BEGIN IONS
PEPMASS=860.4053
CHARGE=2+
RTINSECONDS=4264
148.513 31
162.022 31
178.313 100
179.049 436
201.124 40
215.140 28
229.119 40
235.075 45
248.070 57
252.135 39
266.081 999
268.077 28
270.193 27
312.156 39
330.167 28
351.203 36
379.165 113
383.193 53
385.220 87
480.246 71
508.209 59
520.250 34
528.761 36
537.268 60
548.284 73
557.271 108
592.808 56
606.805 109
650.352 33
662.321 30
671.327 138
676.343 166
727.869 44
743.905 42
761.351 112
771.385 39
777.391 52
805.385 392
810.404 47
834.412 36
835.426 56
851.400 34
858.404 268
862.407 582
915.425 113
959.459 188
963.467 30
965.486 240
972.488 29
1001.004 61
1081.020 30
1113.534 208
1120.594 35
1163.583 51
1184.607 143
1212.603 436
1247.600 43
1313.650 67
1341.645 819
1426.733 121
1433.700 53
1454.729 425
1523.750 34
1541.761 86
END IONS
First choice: RLDYQEGPPGVEISC(cam), firm, 99%
PTMs: carbamidomethylation on C15 | Mass error: +1.5 ppm | Share of listed intensity explained: 86% | Bond coverage: 13 of 14 | Organism: Homo sapiens | Precursor neutral mass: 1718.796 Da | Peptide ends: one end was not made by the enzyme | Order taken from the database: R1-L2
Ion assignments:
- y2+, 266.081
- b12+, 1341.645
- b7+, 862.407
- y1+, 179.049
- b11+, 1212.603
- b13+, 1454.729
- b6+, 805.385
- y8+, 858.404
- b10+, 1113.534
- b8+, 959.459
- b5+, 676.343
- a11+, 1184.607
- b12++, 671.327
- a13+, 1426.733
- y3+, 379.165
- y9+, 915.425
- y7+, 761.351
- b11++, 606.805
- b10++, 557.271
- b3+, 385.220
- b14+, 1541.761
- b4+, 548.284
- int PPGVE, 480.246
- a12+, 1313.650
- y4+, 508.209
- y2-H2O+, 248.070
- int PGVE, 383.193
- a6+, 777.391
- b13++, 727.869
- int IS, 201.124
- int LD, 229.119
- int GPP, 252.135
- int EIS-H2O, 312.156
- b14++, 771.385
- a7+, 834.412
- int PPGV, 351.203
- b9++, 528.761
- b9-NH3++, 520.250
- prec-H2O++, 851.400
- b14-H2O+, 1523.750
- b12-H2O++, 662.321
- int EIS, 330.167
- b2+, 270.193

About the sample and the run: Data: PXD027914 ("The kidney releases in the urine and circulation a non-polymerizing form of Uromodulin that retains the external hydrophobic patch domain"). Organism(s): Homo sapiens. Experimental condition: method: Orbitrap Fusion Lumos, trypsin digest, EThcD. The digesting enzyme was trypsin. Ion dissociation was performed by HCD.